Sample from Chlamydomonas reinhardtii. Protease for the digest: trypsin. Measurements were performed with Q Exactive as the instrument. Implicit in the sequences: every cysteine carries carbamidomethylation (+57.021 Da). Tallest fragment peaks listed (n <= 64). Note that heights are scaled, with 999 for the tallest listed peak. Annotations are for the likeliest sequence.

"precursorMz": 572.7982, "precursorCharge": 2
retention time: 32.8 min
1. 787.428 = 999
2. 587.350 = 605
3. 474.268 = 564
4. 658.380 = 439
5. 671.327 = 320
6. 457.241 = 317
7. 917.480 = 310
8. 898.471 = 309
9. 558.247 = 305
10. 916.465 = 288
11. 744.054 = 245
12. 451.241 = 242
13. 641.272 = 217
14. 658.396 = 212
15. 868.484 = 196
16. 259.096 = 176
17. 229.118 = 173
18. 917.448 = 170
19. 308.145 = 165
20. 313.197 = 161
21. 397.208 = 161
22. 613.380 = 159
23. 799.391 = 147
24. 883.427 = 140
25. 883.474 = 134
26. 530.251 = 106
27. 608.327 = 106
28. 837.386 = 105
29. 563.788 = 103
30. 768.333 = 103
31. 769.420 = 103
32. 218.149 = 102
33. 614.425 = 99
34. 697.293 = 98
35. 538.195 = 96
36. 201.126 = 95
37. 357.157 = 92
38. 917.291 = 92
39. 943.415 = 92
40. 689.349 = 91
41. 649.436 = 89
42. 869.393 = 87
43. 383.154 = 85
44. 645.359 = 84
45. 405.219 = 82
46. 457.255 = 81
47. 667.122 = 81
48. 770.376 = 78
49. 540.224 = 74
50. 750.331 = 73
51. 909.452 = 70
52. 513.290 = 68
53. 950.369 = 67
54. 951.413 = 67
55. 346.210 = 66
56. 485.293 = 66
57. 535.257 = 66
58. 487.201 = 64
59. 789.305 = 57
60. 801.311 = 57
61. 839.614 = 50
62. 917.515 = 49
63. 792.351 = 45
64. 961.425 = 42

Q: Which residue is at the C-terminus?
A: Residue: lysine (K).

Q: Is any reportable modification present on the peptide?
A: Nope.

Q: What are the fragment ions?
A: y7 = 787.428, y5 = 587.350, y4 = 474.268, b6 = 671.327, y4-NH3 = 457.241, y8-H2O = 898.471, b5 = 558.247, y8 = 916.465, y6 = 658.396, b2 = 229.118, b7 = 799.391, precursor-H2O²⁺ = 563.788, y7-H2O = 769.420, y2 = 218.149, a2 = 201.126, b5-H2O = 540.224, y3 = 346.210, b4 = 487.201

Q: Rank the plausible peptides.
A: DLEEALQQAK (prob. 0.99)

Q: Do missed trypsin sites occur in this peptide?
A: No.

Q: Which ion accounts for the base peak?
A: The peak at m/z 787.428 belongs to y7, i.e. the last 7 residues (EALQQAK), charge 1+.